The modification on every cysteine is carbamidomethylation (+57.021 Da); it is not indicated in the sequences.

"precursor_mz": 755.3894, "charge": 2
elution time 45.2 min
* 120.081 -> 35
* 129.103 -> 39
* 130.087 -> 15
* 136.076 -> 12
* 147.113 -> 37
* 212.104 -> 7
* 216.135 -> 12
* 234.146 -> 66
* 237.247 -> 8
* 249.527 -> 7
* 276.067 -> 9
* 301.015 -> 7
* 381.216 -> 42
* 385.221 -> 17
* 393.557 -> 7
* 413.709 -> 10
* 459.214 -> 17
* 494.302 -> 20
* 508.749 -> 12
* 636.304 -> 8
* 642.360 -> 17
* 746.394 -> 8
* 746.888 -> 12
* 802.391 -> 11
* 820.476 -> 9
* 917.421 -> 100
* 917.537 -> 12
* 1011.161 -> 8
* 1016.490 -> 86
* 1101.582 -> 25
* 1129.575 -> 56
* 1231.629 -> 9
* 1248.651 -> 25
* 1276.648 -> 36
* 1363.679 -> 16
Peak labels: y1 +K 147.113; y2 +S 234.146; y3 +F 381.216; y4 +L 494.302; b3 +RLD 385.221; b6 +SVA 642.360; b7 +C 802.391; b8 +D 917.421; b8^2 459.214; b9 +V 1016.490; b9^2 508.749; b10 +L 1129.575; b11 +F 1276.648; b12 +S 1363.679; y1-H2O 129.103; y1-NH3 130.087; y2-H2O 216.135; a10 1101.582; a11 1248.651; parent-H2O^2 746.394; parent-NH3^2 746.888; internal CD 276.067; immonium F 120.081
Ranked matches:
- RLDSVACDVLFSK	99%
PTMs: only the fixed ones | Chemical formula: C65H108N18O21S | Calculated monoisotopic mass: 1508.7657 Da | Error: -1.0 ppm | Share of listed intensity explained: 87% | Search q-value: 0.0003 | Specificity: one end was not made by the enzyme

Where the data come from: The proteins underwent trypsin digestion. Instrument: Orbitrap Exploris 480, HCD.